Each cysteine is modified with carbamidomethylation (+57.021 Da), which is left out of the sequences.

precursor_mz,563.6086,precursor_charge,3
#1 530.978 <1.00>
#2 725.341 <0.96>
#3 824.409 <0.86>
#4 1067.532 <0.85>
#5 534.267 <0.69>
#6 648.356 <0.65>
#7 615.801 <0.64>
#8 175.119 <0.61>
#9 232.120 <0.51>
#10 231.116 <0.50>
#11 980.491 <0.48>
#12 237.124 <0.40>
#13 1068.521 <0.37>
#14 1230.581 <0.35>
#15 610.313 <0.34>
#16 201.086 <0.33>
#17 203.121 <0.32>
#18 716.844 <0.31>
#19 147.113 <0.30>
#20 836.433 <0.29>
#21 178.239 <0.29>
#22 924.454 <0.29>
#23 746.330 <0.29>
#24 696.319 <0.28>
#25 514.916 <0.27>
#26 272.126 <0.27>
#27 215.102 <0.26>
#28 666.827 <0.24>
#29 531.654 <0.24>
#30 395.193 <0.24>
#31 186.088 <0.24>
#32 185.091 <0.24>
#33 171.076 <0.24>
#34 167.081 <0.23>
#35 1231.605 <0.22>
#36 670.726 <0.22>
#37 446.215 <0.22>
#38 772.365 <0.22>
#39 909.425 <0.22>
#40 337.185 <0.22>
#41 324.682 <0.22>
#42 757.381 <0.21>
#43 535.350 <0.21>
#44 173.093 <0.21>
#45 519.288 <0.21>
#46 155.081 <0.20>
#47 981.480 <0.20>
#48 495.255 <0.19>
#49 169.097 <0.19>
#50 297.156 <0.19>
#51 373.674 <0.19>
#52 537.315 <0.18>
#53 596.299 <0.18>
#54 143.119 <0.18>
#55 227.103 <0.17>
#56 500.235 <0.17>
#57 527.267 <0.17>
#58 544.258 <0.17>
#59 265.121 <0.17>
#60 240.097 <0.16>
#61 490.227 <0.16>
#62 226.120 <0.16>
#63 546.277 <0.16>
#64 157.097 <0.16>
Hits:
1. AGQTTYSGVVDCFRK (confidence 99%)
Modifications: only the fixed ones
Mass error: +3.1 ppm
Bond coverage: 8 of 14
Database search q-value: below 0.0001
Protein: Electrogenic aspartate/glutamate antiporter SLC25A12, mitochondrial (Slc25a12, Q8BH59)
Residues: 552-566
Annotated peaks:
- y1, 147.113
- b3-NH3, 240.097
- y9++, 534.267
- y4, 610.313
- y10++, 615.801
- y12++, 716.844
- y5, 725.341
- y13-NH3++, 772.365
- y6, 824.409
- y8, 980.491
- y9, 1067.532
- y10, 1230.581

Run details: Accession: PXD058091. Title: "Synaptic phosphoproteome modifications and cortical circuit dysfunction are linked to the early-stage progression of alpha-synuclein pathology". The analysed material came from Mus musculus. Sample conditions: strain: C57; material: sensorimotor cortex homogenate; treatment: monomeric alpha-synuclein (control); time: 3 months post-injection; extract: phosphopeptide enrichment (PolyMAC). The digest was prepared with trypsin. Fragmentation: HCD; instrument: Orbitrap Fusion Lumos.